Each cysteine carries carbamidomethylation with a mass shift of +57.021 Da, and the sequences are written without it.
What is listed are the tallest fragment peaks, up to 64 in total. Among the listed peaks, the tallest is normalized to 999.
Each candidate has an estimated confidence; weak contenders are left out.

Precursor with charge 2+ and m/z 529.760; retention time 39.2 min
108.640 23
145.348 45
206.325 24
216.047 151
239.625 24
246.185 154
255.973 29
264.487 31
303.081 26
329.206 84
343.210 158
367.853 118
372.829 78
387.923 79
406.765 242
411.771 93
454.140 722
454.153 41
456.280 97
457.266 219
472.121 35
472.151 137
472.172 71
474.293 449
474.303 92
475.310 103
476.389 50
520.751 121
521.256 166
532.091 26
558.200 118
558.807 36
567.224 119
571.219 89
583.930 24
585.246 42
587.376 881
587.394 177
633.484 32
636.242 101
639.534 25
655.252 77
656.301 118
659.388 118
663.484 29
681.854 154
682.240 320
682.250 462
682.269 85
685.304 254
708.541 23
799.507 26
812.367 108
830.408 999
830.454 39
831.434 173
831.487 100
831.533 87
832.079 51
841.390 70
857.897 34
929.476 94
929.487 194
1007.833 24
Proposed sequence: EVY(ph)LDLVK
How sure: 99%
Lower-ranked matches: -
Modified residues: phosphorylation on Y3; Molecular formula: C46H76N9O17P; Cleavages seen: 5 of 7; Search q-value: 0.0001; Taxon: Homo sapiens
Annotated peaks: 830.408 is y6; 587.376 is y5; 454.140 is b3-H2O; 682.250 is b5-H2O; 474.293 is y4; 457.266 is y4-NH3; 521.256 is precursor-NH3(2+); 246.185 is y2; 472.151 is b3; 520.751 is precursor-H2O(2+); 567.224 is b4-H2O; 456.280 is y4-H2O; 929.476 is y7; 571.219 is VY(ph)LD internal

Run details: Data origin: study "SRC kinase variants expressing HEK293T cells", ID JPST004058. The sample derives from Homo sapiens. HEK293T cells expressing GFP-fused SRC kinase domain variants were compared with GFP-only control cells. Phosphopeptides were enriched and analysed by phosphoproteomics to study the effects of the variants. Sample details: strain: HEK293T; material: cell lysate; extract: TiO2 phosphopeptide enrichment. enzyme=trypsin.